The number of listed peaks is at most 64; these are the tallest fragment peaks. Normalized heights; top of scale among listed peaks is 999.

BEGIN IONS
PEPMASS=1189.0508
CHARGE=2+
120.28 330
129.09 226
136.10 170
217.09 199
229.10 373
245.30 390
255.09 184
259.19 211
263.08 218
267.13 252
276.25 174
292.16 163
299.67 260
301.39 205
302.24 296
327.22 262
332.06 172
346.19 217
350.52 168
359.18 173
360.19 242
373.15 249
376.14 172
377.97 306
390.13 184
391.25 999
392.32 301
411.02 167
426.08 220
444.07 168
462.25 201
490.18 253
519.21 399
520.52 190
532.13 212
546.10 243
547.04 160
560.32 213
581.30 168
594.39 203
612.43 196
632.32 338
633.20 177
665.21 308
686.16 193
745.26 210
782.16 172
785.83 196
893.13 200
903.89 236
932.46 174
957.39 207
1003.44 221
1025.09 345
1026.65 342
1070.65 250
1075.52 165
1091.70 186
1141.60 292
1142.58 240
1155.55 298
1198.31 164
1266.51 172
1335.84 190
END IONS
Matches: {"IDMYADGTQDLM(ox)MMIIGAPFK": 0.40, "IDMYADGTQDLMM(ox)MIIGAPFK": 0.25, "IDMYADGTQDLMMM(ox)IIGAPFK": 0.20, "anything else": 0.15}
Too few site-determining ions to place the modification firmly.
Neutral mass: 2376.087 Da
Labelled peaks (best match): 391.25 -> y3, 462.25 -> y4, 519.21 -> y5, 632.32 -> y6, 229.10 -> b2, 360.19 -> b3, 594.39 -> b5, 129.09 -> y1-H2O, 276.25 -> y2-H2O, 373.15 -> y3-H2O, 332.06 -> a3, 120.28 -> Imm-F, 136.10 -> Imm-Y, 392.32 -> y3 M+1, 633.20 -> y6 M+1

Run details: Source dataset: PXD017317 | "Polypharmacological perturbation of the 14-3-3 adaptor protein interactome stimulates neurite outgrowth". The sample analysed here came from Rattus norvegicus. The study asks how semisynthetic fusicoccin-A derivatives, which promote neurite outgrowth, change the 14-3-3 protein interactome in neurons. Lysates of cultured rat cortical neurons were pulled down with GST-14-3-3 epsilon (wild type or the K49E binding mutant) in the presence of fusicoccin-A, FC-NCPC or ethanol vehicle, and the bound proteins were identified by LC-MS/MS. Protein cleavage by trypsin. Measurements were performed with Orbitrap Fusion as the instrument. Fragments were measured at unit resolution, so match them within 0.5 m/z.